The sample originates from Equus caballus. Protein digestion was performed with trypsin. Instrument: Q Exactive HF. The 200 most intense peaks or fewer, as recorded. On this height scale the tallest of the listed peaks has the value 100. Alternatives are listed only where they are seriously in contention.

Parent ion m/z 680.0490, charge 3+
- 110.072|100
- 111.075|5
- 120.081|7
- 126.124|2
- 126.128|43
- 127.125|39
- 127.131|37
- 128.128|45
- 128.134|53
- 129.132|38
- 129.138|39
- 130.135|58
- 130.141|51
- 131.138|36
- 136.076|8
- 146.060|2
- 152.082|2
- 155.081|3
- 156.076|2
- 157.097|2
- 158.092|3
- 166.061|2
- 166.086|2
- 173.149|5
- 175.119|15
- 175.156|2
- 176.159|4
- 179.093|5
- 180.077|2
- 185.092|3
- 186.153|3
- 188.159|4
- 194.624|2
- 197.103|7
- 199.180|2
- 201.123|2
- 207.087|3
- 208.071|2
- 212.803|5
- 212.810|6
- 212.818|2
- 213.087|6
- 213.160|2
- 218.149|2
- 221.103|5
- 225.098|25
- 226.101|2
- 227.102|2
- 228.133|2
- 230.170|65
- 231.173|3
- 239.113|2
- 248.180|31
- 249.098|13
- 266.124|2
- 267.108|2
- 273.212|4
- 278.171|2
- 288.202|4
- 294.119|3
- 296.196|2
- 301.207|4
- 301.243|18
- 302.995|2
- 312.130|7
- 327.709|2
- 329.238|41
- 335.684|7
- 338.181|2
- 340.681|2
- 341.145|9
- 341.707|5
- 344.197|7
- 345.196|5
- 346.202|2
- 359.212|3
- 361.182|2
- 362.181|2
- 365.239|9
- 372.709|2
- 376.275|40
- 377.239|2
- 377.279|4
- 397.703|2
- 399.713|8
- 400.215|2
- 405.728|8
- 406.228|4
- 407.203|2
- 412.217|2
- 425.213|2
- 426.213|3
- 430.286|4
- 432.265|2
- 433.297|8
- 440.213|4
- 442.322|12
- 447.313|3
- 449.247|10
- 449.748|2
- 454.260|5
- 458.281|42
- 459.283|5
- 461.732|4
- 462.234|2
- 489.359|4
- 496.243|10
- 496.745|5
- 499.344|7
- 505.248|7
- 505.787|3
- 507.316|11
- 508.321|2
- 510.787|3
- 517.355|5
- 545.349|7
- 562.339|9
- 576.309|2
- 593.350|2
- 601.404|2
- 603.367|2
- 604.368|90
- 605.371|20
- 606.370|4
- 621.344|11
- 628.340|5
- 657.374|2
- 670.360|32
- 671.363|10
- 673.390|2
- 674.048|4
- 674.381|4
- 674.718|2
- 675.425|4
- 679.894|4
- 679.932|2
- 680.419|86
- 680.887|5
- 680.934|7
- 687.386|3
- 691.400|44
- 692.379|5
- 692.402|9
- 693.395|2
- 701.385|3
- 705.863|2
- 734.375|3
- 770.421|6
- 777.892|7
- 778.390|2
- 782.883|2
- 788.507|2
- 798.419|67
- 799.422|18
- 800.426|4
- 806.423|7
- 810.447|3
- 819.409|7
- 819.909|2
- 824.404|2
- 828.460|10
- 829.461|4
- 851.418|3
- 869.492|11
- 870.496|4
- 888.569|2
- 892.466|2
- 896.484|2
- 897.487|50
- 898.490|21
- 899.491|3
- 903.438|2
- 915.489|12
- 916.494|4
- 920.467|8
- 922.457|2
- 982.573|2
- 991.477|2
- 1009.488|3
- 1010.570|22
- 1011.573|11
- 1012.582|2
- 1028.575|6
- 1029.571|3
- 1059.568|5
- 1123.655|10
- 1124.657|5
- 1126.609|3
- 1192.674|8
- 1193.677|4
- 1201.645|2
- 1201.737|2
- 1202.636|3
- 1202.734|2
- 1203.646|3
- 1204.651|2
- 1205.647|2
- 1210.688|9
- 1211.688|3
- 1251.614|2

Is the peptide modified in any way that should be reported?
Yes. Reportable: a TMT 6/10/11-plex tag on the N-terminus and a TMT 6/10/11-plex tag on K14.

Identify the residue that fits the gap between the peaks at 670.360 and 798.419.
Gap: 128.059 | Match: glutamine (Q) | Residue mass: 128.059

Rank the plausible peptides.
  [TMT6plex]-VEPDQVILSHSPMK[TMT6plex], secure, 99%

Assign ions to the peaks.
110.072 is Imm-H, 111.075 is Imm-H iso1, 126.124 is tag reporter, 126.128 is tag reporter, 127.125 is tag reporter, 127.131 is tag reporter, 128.128 is tag reporter, 128.134 is tag reporter, 129.132 is tag reporter, 129.138 is tag reporter, 130.135 is tag reporter, 130.141 is tag reporter, 131.138 is tag reporter, 157.097 is int SP-CO, 185.092 is int SP, 197.103 is int SH-CO, 201.123 is int LS, 207.087 is int SH-H2O, 213.087 is int PD, 213.160 is int VI, 225.098 is int SH, 226.101 is int SH iso1, 227.102 is int EP, 228.133 is int QV, 230.170 is tag ion, 231.173 is tag ion iso1, 294.119 is int SHS-H2O, 301.243 is a1, 312.130 is int SHS, 329.238 is b1, 338.181 is int LSH, 341.145 is int PDQ, 376.275 is y1, 377.279 is y1 iso1, 405.728 is y5-H2O(2+), 406.228 is y5-H2O(2+) iso1, 425.213 is int LSHS, 430.286 is a2, 440.213 is int PDQV, 449.247 is y6-H2O(2+), 449.748 is y6-H2O(2+) iso1, 458.281 is b2, 459.283 is b2 iso1, 505.787 is y7-H2O(2+), 507.316 is y2, 508.321 is y2 iso1, 604.368 is y3, 605.371 is y3 iso1, 606.370 is y3 iso2, 670.360 is b4, 671.363 is b4 iso1, 673.390 is y4-H2O, 674.048 is prec-H2O(3+), 674.381 is prec-H2O(3+) iso1, 674.718 is prec-H2O(3+) iso2, 691.400 is y4, 692.402 is y4 iso1, 770.421 is a5, 798.419 is b5, 799.422 is b5 iso1, 800.426 is b5 iso2, 810.447 is y5-H2O, 828.460 is y5, 829.461 is y5 iso1, 869.492 is a6, 870.496 is a6 iso1, 897.487 is b6, 898.490 is b6 iso1, 899.491 is b6 iso2, 915.489 is y6, 916.494 is y6 iso1, 982.573 is a7, 1010.570 is b7, 1011.573 is b7 iso1, 1012.582 is b7 iso2, 1028.575 is y7, 1029.571 is y7 iso1, 1123.655 is b8, 1124.657 is b8 iso1, 1192.674 is b9-H2O, 1193.677 is b9-H2O iso1, 1210.688 is b9, 1211.688 is b9 iso1

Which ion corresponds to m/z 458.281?
The signal at m/z 458.281 is annotated b2: the first 2 residues (VE), charge 1+.

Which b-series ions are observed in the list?
b1, b2, b4, b5, b6, b7, b8 and b9.

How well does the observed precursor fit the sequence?
The m/z should be 680.0518 in theory, so the error is -4.1 ppm.

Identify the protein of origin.
Haloacid dehalogenase-like hydrolase domain-containing 5 (HDHD5, A0A5F5PVW1), residues 129 to 142.